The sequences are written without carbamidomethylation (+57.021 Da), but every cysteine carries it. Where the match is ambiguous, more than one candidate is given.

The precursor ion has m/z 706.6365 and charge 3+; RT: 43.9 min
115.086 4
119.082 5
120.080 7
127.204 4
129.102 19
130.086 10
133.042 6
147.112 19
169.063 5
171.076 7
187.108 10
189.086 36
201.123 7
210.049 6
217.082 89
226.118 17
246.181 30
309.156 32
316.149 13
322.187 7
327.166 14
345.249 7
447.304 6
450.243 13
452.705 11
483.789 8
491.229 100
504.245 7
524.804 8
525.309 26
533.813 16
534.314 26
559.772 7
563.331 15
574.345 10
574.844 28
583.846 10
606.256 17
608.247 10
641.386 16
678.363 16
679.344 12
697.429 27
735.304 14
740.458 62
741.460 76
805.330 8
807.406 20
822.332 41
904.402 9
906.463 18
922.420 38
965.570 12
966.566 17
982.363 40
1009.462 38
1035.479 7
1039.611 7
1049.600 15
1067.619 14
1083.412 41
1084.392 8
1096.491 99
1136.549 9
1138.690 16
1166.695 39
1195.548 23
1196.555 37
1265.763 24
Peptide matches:
1. CKDGFVGTGLTCSEDPCSK (secure, 99%)
PTMs: only the fixed ones
Chemical formula: C85H136N24O33S3
Calculated mass: 2116.8864 Da
Intensity explained: 28%
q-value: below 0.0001
Observed mass: 2116.888 Da
Residues the ladder does not order: C1-F5, V6-G9, P16-S18
Annotated peaks: 491.229 is y4, 822.332 is y7, 1083.412 is y9, 982.363 is y8, 922.420 is b9, 147.112 is y1, 129.102 is y1-18, 606.256 is y5, 735.304 is y6, 452.705 is b9-18(2+), 130.086 is y1-17, 608.247 is b5, 904.402 is b9-18, 1136.549 is b11, 805.330 is b15-18(2+), 1035.479 is b10, 120.080 is imm. F, 559.772 is b11-18(2+), 133.042 is a1

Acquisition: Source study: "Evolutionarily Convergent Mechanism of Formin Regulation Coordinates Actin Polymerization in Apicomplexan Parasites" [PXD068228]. The sample was obtained from Toxoplasma gondii ME49. Conditions of this sample: strain: ME49; extract: in-gel tryptic digest. Protease for the digest: trypsin. The peptides were measured on Orbitrap Eclipse.